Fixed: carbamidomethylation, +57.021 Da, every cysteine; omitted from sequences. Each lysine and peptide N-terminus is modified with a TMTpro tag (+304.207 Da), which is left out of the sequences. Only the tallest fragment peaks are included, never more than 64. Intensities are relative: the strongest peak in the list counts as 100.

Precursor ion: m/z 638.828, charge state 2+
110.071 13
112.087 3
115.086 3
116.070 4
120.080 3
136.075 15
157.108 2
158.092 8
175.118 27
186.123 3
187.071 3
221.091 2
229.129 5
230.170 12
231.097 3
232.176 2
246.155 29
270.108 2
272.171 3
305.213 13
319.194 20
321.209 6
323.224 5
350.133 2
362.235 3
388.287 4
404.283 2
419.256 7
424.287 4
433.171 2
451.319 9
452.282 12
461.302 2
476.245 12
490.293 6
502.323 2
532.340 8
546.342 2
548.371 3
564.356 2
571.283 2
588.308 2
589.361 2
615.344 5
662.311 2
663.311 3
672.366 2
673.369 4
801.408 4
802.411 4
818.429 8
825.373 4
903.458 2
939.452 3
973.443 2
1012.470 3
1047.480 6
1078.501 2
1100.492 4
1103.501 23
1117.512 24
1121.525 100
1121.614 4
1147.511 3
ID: FYGETEAR
P(correct): 0.99
Modifications: only the fixed ones
Calculated mass: 1275.6420 Da
Backbone bonds with an ion: 6 of 7
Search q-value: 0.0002
Protein's organism: Mus musculus
Precursor neutral mass: 1275.641 Da
Fragment matches:
R-NH3 immonium: 112.087
F immonium: 120.080
Y immonium: 136.075
y1-H2O: 157.108
y1-NH3: 158.092
y1: 175.118
y2-NH3: 229.129
y2: 246.155
whole tag: 305.213
internal-YGE: 350.133
a1: 424.287
b1: 452.282
y4: 476.245
b2: 615.344
y6: 662.311
b3: 672.366
b4: 801.408
y7: 825.373

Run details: Species: Mus musculus. Conditions of this sample: material: chondrocytes; extract: total protein (unenriched); fraction: 11. Cleaved with trypsin. Measured on Orbitrap Fusion Lumos.